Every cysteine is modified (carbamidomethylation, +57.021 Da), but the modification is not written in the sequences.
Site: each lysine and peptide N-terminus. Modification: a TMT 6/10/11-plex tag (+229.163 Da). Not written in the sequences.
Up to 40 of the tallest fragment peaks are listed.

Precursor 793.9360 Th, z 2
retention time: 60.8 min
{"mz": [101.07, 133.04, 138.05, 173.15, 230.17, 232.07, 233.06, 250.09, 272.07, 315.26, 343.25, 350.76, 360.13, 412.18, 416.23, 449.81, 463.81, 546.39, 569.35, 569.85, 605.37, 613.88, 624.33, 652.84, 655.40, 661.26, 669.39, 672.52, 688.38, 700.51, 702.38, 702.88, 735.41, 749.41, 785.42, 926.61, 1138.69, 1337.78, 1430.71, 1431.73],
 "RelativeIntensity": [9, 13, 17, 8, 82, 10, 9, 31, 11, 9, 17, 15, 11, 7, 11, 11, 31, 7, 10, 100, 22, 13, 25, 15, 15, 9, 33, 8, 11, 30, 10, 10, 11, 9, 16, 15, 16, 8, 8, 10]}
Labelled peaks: 250.09 y2, 661.26 y6, 343.25 b1, 700.51 b2, 926.61 b4, 1138.69 b6, 569.85 b6^2+, 605.37 b7^2+, 1337.78 b8, 669.39 b8^2+, 749.41 b9^2+, 232.07 y2-18, 360.13 y3-18, 315.26 a1, 672.52 a2, 785.42 prec-17^2+, 412.18 int(PDAQ), 101.07 imm. Q, 133.04 imm. C(cam), 230.17 cleaved tag
Best match: LKPEPDAQCA
ID confidence: 99%
Mods: only the fixed ones | Monoisotopic mass: 1585.8540 Da | Mass error: +2.2 ppm | Explained intensity: 64% | Cleavages seen: 7 of 9 | Termini: one end was not made by the enzyme | Order not shown by the fragments: P3-E4, P5-D6

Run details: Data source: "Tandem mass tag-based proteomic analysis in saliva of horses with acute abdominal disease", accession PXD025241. The sample originates from Equus caballus. Sample details: material: saliva; mixed conditions: acute abdominal disease and healthy horses with pooled internal standard. Cleaved with trypsin. For these measurements the instrument was Q Exactive Plus.